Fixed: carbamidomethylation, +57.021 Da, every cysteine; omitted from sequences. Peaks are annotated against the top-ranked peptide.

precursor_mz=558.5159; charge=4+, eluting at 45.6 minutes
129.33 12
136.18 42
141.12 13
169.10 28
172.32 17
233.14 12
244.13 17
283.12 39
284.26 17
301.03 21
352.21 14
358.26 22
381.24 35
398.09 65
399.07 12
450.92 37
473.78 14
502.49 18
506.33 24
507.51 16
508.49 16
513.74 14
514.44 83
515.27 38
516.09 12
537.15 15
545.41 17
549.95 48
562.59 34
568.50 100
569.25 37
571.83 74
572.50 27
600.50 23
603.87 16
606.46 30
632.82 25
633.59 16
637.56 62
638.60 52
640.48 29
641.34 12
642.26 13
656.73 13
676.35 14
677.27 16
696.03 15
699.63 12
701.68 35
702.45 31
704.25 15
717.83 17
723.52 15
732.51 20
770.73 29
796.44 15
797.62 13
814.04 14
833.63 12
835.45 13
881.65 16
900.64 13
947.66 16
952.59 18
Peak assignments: {"244.13": "y2+ +PK", "358.26": "y3+ +N", "900.64": "y8+", "450.92": "y8++", "571.83": "y10++ +IE", "637.56": "y11++ +M", "770.73": "y13++ +HE", "568.50": "y14+++ +Y", "301.03": "b3+ +EGN", "545.41": "b9++", "796.44": "y7-NH3+", "169.10": "b2-H2O+", "283.12": "b3-H2O+", "398.09": "b4-H2O+", "701.68": "y18+++ or y12++", "136.18": "Y immonium", "399.07": "b4-H2O+ isotope"}
Candidate: EGNDLYHEMIESNVNKNPK (almost certain)
Formula: C94H147N27O34S | Calculated monoisotopic mass: 2230.0324 Da | Mass error: +0.9 ppm | Explained intensity: 39% | Bond coverage: 8 of 18 | Protein match: ATP synthase subunit beta (atpD, A0A1S1P256) | Position in protein: 196-214 | Taxon: Methylorubrum extorquens | Order taken from the database: E1-N3, D4-L5, H7-E8, I10-E11, S12-K16, P18-K19

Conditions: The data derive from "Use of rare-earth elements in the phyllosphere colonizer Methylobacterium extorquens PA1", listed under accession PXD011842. The sample analysed here came from Methylorubrum extorquens PA1. Experimental condition: strain: PA1; material: bacterial cells. Protease: trypsin. Instrument = Orbitrap Fusion; fragmentation = HCD. MS2 resolution: low (0.5 m/z tolerance).